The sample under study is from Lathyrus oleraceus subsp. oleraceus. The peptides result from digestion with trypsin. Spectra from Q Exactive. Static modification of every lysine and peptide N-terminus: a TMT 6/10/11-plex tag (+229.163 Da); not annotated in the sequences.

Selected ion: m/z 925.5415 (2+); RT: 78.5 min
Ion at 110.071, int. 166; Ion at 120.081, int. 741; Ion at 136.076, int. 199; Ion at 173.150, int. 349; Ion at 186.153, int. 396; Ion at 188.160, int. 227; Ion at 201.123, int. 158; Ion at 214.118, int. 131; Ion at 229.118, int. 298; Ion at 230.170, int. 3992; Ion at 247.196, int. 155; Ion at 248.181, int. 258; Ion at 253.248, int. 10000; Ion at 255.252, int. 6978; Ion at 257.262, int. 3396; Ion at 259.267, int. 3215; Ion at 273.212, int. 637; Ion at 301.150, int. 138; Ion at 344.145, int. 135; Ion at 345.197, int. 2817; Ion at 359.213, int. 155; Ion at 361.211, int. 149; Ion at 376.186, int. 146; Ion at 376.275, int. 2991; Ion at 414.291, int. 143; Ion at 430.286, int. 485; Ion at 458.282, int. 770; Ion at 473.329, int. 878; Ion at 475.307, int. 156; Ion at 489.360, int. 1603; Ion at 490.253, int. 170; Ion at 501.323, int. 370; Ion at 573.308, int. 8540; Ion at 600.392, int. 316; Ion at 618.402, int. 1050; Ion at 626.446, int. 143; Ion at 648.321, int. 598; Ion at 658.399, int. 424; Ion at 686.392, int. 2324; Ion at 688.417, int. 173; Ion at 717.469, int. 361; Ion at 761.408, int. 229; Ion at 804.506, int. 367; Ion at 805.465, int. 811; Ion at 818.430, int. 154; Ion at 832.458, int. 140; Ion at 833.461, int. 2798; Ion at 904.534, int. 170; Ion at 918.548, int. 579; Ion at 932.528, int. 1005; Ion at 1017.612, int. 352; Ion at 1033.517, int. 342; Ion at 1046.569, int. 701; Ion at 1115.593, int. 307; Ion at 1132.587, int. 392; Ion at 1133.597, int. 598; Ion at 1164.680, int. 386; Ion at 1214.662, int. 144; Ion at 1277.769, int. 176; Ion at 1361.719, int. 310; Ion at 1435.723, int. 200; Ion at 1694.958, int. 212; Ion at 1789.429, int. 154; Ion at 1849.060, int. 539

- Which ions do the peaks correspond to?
  - 376.275: y(1) +K
- 489.360: y(2) +I
- 618.402: y(3) +E
- 717.469: y(4) +V
- 804.506: y(5) +S
- 918.548: y(6) +N
- 1017.612: y(7) +V
- 1164.680: y(8) +F
- 1277.769: y(9) +I
- 345.197: b(1) +D
- 458.282: b(2) +L
- 573.308: b(3) +D
- 686.392: b(4) +I
- 833.461: b(5) +F
- 932.528: b(6) +V
- 1046.569: b(7) +N
- 1133.597: b(8) +S
- 1361.719: b(10) +VE
- 600.392: y(3)-H2O
- 1115.593: b(8)-H2O
- 1214.662: b(9)-H2O
- 430.286: a(2)
- 658.399: a(4)
- 805.465: a(5)
- 904.534: a(6)
- 201.123: int. LD-CO
- 214.118: int. VN
- 229.118: int. LD
- 301.150: int. VNS
- 376.186: int. DIF
- 120.081: immonium F
- 230.170: tag ion

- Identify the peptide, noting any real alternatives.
  #1 DLDIFVNSVEIK: very strong, 99%

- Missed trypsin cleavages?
  There are none.